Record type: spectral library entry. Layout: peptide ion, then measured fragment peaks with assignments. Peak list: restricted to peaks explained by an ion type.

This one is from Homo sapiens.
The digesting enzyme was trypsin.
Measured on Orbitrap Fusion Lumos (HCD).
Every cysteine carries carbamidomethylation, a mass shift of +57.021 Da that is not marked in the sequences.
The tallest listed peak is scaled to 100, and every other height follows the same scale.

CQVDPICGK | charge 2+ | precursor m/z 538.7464
129.102,8 (y1-18)
130.086,3 (y1-17)
133.043,26 (a1)
147.113,7 (y1)
183.149,27 (PI-28 internal)
204.134,14 (y2)
211.144,19 (PI internal)
271.086,6 (b2-18)
272.070,17 (b2-17)
287.655,4 (y5^2)
289.097,54 (b2)
346.154,3 (y3-18)
360.170,3 (a3)
364.165,47 (y3)
371.175,7 (PIC internal)
388.165,12 (b3)
449.726,5 (y8-18^2)
477.249,7 (y4)
485.181,6 (b4-18)
486.165,5 (b4-17)
503.192,8 (b4)
529.741,8 (parent-18^2)
530.238,8 (parent-17^2)
574.302,100 (y5)
689.328,38 (y6)
788.396,46 (y7)
899.428,12 (y8-17)
916.454,4 (y8)
Probability correct: 0.99

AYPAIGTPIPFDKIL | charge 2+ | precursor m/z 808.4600
136.076,76 (Imm-Y)
207.113,50 (a2)
235.107,20 (b2)
245.186,16 (y2)
282.181,36 (PAI internal)
332.160,18 (b3)
339.203,24 (PAIG internal)
360.156,20 (PFD internal)
373.281,16 (y3)
403.197,25 (b4)
440.251,33 (PAIGT internal)
488.251,70 (PFDK internal)
516.279,15 (b5)
601.334,55 (PFDKI internal)
691.407,52 (y13^2)
691.909,57 (y13^2 iso1)
732.429,100 (y6)
942.565,59 (y8)
1043.615,18 (y9)
1082.623,16 (y10-18)
1100.635,59 (y10)
1213.712,27 (y11)
1284.752,18 (y12)
1381.811,54 (y13)
Probability correct: 0.99